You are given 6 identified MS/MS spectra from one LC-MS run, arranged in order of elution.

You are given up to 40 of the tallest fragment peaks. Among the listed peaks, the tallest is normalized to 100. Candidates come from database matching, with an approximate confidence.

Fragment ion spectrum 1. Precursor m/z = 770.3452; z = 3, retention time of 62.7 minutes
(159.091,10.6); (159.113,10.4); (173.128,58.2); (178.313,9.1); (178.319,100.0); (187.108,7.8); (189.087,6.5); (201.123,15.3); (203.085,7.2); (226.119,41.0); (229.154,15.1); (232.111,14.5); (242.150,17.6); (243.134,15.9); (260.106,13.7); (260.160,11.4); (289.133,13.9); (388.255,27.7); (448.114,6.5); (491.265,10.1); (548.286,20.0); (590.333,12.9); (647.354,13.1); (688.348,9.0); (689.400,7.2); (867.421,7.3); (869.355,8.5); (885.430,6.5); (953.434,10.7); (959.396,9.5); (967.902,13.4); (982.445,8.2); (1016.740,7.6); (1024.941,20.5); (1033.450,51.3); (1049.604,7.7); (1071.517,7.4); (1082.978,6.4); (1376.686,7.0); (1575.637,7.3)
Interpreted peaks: immonium W at 159.09, a2 at 159.11, b2 at 187.11, y2-H2O at 242.15, y2-NH3 at 243.13, y2 at 260.16, y3 at 388.26, y4 at 548.29, y5 at 647.35, y11++ at 688.35
Peptide: SVC(+57.02)DDNWGEKEDQVVC(+57.02)KQL
Estimated confidence: 0.90
Lower-ranked matches: none in contention
Mods: carbamidomethylation on C3 and carbamidomethylation on C16
Chemical formula: C95H149N27O36S2
Specificity: one end was not made by the enzyme
Stretches of unproven order: S1-V2, C3-G8, E9-V14, Q18-L19

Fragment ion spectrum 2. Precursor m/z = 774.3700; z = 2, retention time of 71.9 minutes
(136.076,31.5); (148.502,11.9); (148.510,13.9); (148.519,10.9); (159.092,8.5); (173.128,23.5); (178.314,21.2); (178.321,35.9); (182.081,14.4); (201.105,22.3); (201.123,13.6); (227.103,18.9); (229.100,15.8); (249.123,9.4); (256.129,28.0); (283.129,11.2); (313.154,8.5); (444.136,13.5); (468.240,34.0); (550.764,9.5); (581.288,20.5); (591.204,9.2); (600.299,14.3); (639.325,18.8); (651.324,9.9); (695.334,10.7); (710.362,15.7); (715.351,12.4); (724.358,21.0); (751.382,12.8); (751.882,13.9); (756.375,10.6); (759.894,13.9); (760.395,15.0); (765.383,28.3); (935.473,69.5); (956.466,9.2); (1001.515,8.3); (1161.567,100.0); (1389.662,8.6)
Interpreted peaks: immonium Y at 136.08, int PM-CO at 201.11, int PE at 227.10, int PM at 229.10, b3 at 256.13, y8++ at 468.24, y10++ at 581.29, y5 at 639.33, y12++ at 695.33, y6 at 710.36, y8 at 935.47, y10 at 1161.57, y12 at 1389.66
Peptide: SAPMPEPQAPGRYF
Estimated confidence: 0.90
Lower-ranked matches: none in contention
Mods: none
Chemical formula: C70H102N18O20S
Specificity: one end was not made by the enzyme
Stretches of unproven order: S1-A2, P5-E6, P7-Q8, P10-F14

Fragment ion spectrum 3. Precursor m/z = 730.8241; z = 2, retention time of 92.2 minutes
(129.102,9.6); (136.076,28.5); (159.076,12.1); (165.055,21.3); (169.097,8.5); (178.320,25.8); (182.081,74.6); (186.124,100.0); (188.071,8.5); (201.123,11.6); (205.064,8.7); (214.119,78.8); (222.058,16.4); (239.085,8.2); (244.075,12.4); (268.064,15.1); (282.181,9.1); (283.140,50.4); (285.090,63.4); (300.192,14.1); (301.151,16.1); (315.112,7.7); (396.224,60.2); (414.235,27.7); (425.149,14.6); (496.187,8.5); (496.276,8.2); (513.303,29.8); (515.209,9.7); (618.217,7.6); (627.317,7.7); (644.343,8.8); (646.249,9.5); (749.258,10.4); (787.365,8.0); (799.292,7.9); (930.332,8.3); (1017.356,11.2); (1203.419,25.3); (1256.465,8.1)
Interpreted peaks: immonium Y at 136.08, int GT at 159.08, y1 at 182.08, a2 at 186.12, int SL at 201.12, int TC at 205.06, b2 at 214.12, int VSL-H2O at 282.18, b3-H2O at 283.14, y2 at 285.09, int VSL at 300.19, b3 at 301.15, b4-H2O at 396.22, b4 at 414.24, y4-H2O at 425.15, y5-H2O at 496.19, b5-NH3 at 496.28, b5 at 513.30, b6-NH3 at 627.32, b6 at 644.34, y8-H2O at 799.29, y9-H2O at 930.33
Peptide: NVSLVMSDTAGTCY
Estimated confidence: 0.99
Lower-ranked matches: none in contention
Mods: none
Chemical formula: C60H97N15O23S2
Stretches of unproven order: N1-V2, S7-T12

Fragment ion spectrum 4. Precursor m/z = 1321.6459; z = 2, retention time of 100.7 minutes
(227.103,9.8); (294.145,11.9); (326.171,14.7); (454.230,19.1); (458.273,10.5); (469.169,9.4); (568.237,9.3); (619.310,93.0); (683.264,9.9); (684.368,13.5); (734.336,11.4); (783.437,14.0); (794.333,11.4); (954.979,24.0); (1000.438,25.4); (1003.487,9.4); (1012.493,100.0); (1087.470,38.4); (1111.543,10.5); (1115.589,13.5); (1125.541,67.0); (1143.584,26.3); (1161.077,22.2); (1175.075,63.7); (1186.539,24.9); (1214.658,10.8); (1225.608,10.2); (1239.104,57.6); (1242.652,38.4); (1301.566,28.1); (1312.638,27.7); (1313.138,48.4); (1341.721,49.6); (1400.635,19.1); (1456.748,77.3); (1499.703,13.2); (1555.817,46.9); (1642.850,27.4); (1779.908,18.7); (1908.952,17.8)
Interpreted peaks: int PE at 227.10, y2 at 294.15, int PEV at 326.17, int PEVQ at 454.23, b4 at 458.27, int SHED at 469.17, y5 at 619.31, b6 at 684.37, y6 at 734.34, b7 at 783.44, b17++ at 954.98, y8 at 1000.44, b18-H2O++ at 1003.49, b18++ at 1012.49, y9 at 1087.47, a10 at 1115.59, b20++ at 1125.54, b10 at 1143.58, b21++ at 1175.08, y10 at 1186.54, a11 at 1214.66, b22++ at 1239.10, b11 at 1242.65, y11 at 1301.57, precursor-H2O++ at 1312.64, precursor-NH3++ at 1313.14, b12 at 1341.72, y12 at 1400.64, b13 at 1456.75, y13 at 1499.70, b14 at 1555.82, b15 at 1642.85, b16 at 1779.91, b17 at 1908.95
Peptide: ISRTPEVTC(+57.02)VVVDVSHEDPEVQF
Estimated confidence: 0.99
Lower-ranked matches: none in contention
Mods: carbamidomethylation on C9
Chemical formula: C114H180N30O40S
Specificity: one end was not made by the enzyme
Stretches of unproven order: I1-T4, P5-E6, T8-V10, P19-E20

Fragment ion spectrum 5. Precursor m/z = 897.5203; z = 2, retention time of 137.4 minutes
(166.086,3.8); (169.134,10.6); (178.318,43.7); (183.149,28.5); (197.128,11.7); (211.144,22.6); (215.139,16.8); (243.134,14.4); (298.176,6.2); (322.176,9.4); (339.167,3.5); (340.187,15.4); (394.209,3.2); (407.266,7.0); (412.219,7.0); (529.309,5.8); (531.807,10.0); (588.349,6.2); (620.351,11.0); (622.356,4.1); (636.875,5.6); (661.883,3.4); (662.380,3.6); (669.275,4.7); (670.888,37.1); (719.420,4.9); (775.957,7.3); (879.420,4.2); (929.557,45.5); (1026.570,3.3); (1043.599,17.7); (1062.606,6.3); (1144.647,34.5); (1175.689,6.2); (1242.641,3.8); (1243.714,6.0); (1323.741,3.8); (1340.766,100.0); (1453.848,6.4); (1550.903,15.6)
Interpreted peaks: y1 at 166.09, int PV-CO at 169.13, int IP-CO at 183.15, int PV at 197.13, int IP at 211.14, a2 at 215.14, b2 at 243.13, int PVT at 298.18, b3-H2O at 322.18, b3 at 340.19, int PLPV at 407.27, int PVTN at 412.22, y5 at 620.35, y11++ at 622.36, y12-H2O++ at 661.88, y12-NH3++ at 662.38, y12++ at 670.89, y6 at 719.42, y14++ at 775.96, y8 at 929.56, y9-NH3 at 1026.57, y9 at 1043.60, y10 at 1144.65, y11 at 1243.71, y12-NH3 at 1323.74, y12 at 1340.77, y13 at 1453.85, y14 at 1550.90
Peptide: EIPLPVTNPIVRNALF selected as M+1
Estimated confidence: 0.99
Lower-ranked matches: none in contention
Mods: none
Chemical formula: C84H137N21O22
Stretches of unproven order: E1-I2, P9-I10, R12-L15

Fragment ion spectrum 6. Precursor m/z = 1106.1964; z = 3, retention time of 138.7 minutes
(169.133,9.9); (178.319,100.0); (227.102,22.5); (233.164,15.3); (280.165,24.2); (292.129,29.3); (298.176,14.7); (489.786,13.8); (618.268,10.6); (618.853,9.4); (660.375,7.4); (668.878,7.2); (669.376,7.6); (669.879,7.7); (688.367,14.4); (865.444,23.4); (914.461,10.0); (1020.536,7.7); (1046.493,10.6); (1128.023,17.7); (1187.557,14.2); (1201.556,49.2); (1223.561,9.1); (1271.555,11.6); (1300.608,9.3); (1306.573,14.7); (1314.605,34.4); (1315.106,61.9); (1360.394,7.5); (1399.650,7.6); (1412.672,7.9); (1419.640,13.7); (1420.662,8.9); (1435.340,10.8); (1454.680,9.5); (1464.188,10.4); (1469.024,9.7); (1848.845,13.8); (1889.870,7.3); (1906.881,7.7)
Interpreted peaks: int PVT-H2O at 280.17, y2 at 292.13, int PVT at 298.18, b12++ at 618.27, y6 at 688.37, y8 at 914.46, b20++ at 1046.49, b21++ at 1128.02, b22++ at 1201.56, b13 at 1306.57, b24++ at 1314.61, b24++ M+1 at 1315.11, b26++ at 1412.67, b14 at 1419.64, b27-NH3++ at 1454.68, b18 at 1848.85
Peptide: APC(+57.02)SRSTSESTAALGC(+57.02)LVKDYFPEPVTVSW selected as M+1
Estimated confidence: 0.90
Lower-ranked matches: none in contention
Mods: carbamidomethylation on C3 and carbamidomethylation on C16
Chemical formula: C145H223N37O48S2
Stretches of unproven order: A1-A12, G15-V18, K19-D20, P23-E24, P25-V26, T27-V28, S29-W30

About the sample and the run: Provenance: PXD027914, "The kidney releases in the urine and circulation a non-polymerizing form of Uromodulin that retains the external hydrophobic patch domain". The sample comes from Homo sapiens. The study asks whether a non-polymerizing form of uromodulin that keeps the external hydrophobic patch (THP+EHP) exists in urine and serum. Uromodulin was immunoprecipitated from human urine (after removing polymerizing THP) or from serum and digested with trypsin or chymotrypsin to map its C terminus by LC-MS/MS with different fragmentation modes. Sample conditions: method: Orbitrap Fusion Lumos, chymotrypsin digest, EThcD. Digest: chymotrypsin. Precursor fragmentation: HCD.